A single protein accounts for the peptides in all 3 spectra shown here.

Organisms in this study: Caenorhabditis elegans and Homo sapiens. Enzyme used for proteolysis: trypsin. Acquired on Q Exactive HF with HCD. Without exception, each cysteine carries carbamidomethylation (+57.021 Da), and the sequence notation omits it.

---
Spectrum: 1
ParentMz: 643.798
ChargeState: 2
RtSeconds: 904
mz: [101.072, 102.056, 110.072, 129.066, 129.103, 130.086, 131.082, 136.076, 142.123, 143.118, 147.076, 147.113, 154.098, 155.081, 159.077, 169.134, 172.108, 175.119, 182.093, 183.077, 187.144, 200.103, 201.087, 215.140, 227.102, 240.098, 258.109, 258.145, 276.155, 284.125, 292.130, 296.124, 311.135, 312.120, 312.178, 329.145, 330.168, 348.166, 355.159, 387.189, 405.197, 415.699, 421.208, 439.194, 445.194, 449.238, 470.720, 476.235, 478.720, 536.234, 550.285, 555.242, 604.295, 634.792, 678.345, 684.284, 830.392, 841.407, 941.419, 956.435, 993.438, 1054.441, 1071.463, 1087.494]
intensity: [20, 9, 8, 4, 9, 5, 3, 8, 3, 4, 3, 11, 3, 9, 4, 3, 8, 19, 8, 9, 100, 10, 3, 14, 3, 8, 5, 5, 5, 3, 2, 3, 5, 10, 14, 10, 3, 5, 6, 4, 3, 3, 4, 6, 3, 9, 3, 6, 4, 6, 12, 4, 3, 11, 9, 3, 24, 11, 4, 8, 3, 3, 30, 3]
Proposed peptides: {"QAEQPEQAEEK": "firm"}
Explained peaks: y1 +K at 147.113; y2 +E at 276.155; y3 +E at 405.197; y4 +A at 476.235; y5 +Q at 604.295; y7 +PE at 830.392; y7++ at 415.699; y9 +EQ at 1087.494; b2 +QA at 200.103; b3 +E at 329.145; y1-H2O at 129.103; y1-NH3 at 130.086; y2-H2O at 258.145; y3-H2O at 387.189; y8-NH3 at 941.419; y8-H2O++ at 470.720; b2-H2O at 182.093; b2-NH3 at 183.077; b3-H2O at 311.135; b3-NH3 at 312.120; b4-H2O at 439.194; b9-H2O at 993.438; a1 at 101.072; a2 at 172.108; p-H2O++ at 634.792; int(EQP) at 355.159; int(PEQAE) at 555.242; int(PEQAEE) at 684.284; immonium E at 102.056

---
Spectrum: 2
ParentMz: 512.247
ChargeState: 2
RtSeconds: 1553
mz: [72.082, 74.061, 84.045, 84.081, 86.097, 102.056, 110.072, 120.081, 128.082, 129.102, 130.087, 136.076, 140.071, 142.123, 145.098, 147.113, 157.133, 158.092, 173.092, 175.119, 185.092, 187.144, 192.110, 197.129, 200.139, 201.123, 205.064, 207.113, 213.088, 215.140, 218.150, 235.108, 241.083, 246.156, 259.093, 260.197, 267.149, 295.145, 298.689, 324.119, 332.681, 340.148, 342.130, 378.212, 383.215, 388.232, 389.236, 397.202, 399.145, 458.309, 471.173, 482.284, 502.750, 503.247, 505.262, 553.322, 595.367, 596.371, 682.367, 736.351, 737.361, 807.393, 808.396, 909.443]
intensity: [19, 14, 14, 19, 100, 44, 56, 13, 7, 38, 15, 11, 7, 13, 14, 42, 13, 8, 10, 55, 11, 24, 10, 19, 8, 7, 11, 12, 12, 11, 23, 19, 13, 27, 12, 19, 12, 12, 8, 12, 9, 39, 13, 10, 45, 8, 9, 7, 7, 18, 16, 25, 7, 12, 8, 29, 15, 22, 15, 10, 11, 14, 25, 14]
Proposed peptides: {"(-17.03)-QTEEAVHAR": "firm"}
Explained peaks: y1 +R at 175.119; y2 +A at 246.156; y3 +H at 383.215; y4 +V at 482.284; y5 +A at 553.322; y6 +E at 682.367; b2 +(-17.03)-QT at 213.088; b3 +E at 342.130; b4 +E at 471.173; y1-NH3 at 158.092; y6-H2O++ at 332.681; y7-H2O++ at 397.202; b3-H2O at 324.119; a1 at 84.045; a2 at 185.092; p-H2O++ at 503.247; immonium V at 72.082; immonium T at 74.061; immonium E at 102.056; immonium H at 110.072

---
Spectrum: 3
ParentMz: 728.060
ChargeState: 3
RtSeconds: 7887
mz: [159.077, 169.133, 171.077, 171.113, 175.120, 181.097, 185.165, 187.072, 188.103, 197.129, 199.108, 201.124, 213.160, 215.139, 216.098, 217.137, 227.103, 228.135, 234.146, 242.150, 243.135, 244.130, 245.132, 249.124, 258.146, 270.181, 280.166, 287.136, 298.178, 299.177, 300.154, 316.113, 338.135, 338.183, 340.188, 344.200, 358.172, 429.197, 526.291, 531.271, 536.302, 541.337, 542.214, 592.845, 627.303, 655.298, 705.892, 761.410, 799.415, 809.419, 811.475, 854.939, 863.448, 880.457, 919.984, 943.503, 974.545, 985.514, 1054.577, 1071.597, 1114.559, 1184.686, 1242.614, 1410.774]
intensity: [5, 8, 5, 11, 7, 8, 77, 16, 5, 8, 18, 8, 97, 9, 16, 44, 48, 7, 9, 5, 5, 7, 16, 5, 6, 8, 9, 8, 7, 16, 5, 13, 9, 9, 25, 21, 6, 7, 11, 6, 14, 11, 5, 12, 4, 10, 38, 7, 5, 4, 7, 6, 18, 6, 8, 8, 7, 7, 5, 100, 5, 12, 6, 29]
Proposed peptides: {"VLMIGEEPELPYNRPPLSK": "firm"}
Explained peaks: y2 +SK at 234.146; y5 +PPL at 541.337; y7 +NR at 811.475; y8 +Y at 974.545; y9 +P at 1071.597; y9++ at 536.302; y10 +L at 1184.686; y10++ at 592.845; y12 +PE at 1410.774; y12++ at 705.892; y15++ +GEE at 863.448; y16++ +I at 919.984; y17++ +M at 985.514; b2 +VL at 213.160; b3 +M at 344.200; y9-NH3 at 1054.577; y13-H2O++ at 761.410; y15-NH3++ at 854.939; a2 at 185.165; int(GE-CO) at 159.077; int(IG) at 171.113; int(GE) at 187.072; int(EP-CO) at 199.108; int(LS) at 201.124; int(EL-CO) at 215.139; int(LM-CO) at 217.137; int(EP) at 227.103; int(EL) at 243.135; int(LM) at 245.132; int(PLS-H2O) at 280.166; int(PLS) at 298.178; int(IGE) at 300.154; int(GEE) at 316.113; int(PEL) at 340.188; int(IGEE) at 429.197; int(PYNR) at 531.271

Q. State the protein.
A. Pyr_redox_2 domain-containing protein (wah-1, Q9U229, Caenorhabditis elegans).

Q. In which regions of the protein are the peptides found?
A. QAEQPEQAEEK (156-166), QTEEAVHAR (182-190), VLMIGEEPELPYNRPPLSK (267-285).

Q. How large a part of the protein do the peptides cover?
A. The peptides include 39 of the 700 residues of the protein (6%).